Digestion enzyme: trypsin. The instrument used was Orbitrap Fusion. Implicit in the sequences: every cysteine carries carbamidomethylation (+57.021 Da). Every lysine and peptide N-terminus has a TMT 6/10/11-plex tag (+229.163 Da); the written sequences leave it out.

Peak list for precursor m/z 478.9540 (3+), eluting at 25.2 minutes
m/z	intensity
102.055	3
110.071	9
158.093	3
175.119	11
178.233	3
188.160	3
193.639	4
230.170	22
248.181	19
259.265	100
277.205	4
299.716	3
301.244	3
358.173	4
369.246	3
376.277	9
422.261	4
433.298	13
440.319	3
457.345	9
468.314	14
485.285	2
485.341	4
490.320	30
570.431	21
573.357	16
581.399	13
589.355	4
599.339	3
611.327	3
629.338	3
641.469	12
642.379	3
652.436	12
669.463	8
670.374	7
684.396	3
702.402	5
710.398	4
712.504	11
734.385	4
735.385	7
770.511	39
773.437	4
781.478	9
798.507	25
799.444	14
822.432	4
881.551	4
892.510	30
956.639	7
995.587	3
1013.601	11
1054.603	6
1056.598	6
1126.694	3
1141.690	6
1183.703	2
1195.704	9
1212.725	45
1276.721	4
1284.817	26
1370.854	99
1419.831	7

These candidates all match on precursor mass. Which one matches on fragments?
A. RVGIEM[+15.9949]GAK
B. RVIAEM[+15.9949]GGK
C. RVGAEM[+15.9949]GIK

B, sequence RVIAEM[+15.9949]GGK. The b and y ion matches total 3 for A, 8 for B and 3 for C.

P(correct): 0.99
Assignments:
imm(E)	102.055
b1^2	193.639
cleaved tag	230.170
b3^2	299.716
y1	376.277
y2	433.298
a2	457.345
b2-17	468.314
b2	485.341
y3	490.320
a3	570.431
y4-64	573.357
b3-17	581.399
a4	641.469
b4-17	652.436
b4	669.463
y5-64	702.402
a5	770.511
y6-64	773.437
b5-17	781.478
b5	798.507
b8-64	995.587